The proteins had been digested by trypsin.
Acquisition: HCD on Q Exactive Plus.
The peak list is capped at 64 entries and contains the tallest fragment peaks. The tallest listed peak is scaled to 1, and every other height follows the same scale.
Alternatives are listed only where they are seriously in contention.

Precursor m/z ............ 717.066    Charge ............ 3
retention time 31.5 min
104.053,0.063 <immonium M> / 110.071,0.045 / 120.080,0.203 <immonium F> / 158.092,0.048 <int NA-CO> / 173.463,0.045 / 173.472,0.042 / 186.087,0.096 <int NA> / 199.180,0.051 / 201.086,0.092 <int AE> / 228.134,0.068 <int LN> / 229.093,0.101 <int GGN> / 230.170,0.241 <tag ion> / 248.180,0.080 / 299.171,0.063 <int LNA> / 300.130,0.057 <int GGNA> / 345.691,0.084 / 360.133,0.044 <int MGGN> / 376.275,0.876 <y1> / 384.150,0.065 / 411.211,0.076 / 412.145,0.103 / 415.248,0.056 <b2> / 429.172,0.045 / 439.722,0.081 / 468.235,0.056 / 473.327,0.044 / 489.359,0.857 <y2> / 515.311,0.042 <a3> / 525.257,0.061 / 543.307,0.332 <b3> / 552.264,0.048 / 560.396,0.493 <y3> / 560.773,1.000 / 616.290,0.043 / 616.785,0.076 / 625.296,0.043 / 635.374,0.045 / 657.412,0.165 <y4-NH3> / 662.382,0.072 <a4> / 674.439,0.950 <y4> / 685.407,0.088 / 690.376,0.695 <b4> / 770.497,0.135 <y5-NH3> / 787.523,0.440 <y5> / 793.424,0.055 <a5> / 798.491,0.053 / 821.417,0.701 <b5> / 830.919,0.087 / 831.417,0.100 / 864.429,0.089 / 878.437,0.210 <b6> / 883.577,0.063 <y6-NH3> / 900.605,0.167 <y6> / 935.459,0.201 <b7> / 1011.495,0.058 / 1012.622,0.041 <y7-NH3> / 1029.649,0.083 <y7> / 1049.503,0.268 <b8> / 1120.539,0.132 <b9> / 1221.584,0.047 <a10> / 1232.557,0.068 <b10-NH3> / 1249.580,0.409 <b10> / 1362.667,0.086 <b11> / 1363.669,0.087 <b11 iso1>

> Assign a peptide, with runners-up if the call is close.
- [TMT6plex]-ANQFMGGNAELLNALK[TMT6plex] (confidence 99%)

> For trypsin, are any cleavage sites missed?
Zero missed sites.

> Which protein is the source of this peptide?
Putative paired amphipathic helix protein (CTHT_0054930, G0SBV5, Chaetomium thermophilum), residues 907 to 922.

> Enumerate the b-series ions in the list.
b2, b3, b4, b5, b6, b7, b8, b9, b10 and b11.

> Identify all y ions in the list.
y1, y2, y3, y4, y5, y6 and y7.